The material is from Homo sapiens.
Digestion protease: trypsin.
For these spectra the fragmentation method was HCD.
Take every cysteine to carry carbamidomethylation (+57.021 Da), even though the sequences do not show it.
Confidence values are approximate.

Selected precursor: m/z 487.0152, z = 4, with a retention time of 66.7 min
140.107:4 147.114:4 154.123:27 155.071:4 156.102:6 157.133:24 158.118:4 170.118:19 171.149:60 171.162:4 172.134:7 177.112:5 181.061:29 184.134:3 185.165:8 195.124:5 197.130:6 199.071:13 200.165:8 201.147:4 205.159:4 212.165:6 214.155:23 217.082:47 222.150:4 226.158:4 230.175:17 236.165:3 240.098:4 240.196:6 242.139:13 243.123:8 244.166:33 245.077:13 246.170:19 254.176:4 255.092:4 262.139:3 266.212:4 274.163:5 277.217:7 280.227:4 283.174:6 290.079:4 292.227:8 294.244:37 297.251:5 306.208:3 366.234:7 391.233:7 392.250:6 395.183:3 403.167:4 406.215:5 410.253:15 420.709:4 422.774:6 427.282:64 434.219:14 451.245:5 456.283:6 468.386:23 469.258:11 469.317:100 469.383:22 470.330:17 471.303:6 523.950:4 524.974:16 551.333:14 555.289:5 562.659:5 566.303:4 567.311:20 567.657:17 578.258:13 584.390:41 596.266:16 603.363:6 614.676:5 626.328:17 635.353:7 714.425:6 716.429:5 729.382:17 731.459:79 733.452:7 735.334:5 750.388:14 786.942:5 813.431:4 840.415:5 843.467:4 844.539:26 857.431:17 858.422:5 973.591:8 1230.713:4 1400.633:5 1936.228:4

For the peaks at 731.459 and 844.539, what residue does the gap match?
The gap amounts to 113.080; the matching residue is leucine or isoleucine (L/I) at residue mass 113.084.

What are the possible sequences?
DEQGRLLCELFIRAPK [0.99]

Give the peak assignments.
147.11 [y1] | 217.08 [a2] | 244.17 [y2] | 245.08 [b2] | 366.23 [y6++] | 403.17 [internal LCE] | 422.77 [y7++] | 471.30 [y4] | 524.97 [y13+++] | 567.31 [y9++] | 567.66 [y14+++] | 584.39 [y5] | 714.43 [y6-NH3] | 731.46 [y6] | 844.54 [y7] | 973.59 [y8]

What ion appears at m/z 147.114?
The peak at m/z 147.114 is the ion y1, which here means the last residue (K), charge 1+.

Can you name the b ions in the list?
b2.